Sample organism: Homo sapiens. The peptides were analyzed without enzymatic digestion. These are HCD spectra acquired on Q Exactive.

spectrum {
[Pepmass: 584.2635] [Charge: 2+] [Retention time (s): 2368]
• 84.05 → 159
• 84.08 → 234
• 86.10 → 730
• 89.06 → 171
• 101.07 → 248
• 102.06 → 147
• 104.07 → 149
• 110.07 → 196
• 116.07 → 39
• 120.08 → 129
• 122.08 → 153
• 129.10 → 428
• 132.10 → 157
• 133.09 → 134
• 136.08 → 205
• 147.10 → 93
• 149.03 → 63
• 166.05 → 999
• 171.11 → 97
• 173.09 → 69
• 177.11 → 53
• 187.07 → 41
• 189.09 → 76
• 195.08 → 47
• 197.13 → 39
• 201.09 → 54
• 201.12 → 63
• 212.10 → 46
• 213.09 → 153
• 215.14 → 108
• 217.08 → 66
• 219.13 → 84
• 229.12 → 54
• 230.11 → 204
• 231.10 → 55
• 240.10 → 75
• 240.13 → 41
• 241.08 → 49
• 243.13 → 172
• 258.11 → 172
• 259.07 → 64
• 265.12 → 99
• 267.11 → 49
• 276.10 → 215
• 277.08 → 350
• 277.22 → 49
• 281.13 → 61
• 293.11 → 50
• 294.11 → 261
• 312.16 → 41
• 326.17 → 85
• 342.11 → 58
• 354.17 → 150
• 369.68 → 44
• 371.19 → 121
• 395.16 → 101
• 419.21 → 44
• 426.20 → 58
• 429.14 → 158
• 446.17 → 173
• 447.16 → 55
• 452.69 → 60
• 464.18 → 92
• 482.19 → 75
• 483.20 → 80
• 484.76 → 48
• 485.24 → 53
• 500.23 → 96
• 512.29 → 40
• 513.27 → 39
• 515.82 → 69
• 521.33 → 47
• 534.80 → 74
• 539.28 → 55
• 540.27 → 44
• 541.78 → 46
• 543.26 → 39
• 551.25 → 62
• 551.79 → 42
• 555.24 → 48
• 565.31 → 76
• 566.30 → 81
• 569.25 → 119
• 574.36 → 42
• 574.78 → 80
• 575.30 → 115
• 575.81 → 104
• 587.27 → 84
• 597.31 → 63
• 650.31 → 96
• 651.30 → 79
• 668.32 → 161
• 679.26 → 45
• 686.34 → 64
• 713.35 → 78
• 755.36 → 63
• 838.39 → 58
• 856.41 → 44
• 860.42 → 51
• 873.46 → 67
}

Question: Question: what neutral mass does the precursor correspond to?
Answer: 1166.512 Da, found by subtracting 1.00728 from the m/z and multiplying the difference by 2.

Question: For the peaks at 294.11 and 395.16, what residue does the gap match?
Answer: With a residue mass of 101.05, threonine (T) matches the gap of 101.05.

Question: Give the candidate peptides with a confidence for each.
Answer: QEIESVSTQM[Oxidation] (secure, 99%)

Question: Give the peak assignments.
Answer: y1 (166.05) | y2 (294.11) | y3 (395.16) | y4 (482.19) | b2 (258.11) | b3 (371.19) | b4 (500.23) | b5 (587.27) | b6 (686.34) | y2-H2O (276.10) | y2-NH3 (277.08) | y4-H2O (464.18) | b2-H2O (240.10) | b2-NH3 (241.08) | b3-NH3 (354.17) | b5-H2O (569.25) | b6-H2O (668.32) | b7-H2O (755.36) | b8-H2O (856.41) | a1 (101.07) | a2 (230.11) | imm. E-H2O (84.05) | imm. L/I (86.10) | imm. E (102.06)

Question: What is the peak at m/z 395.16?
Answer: Ion y3 is the peak at m/z 395.16: the last 3 residues (TQM), charge 1+.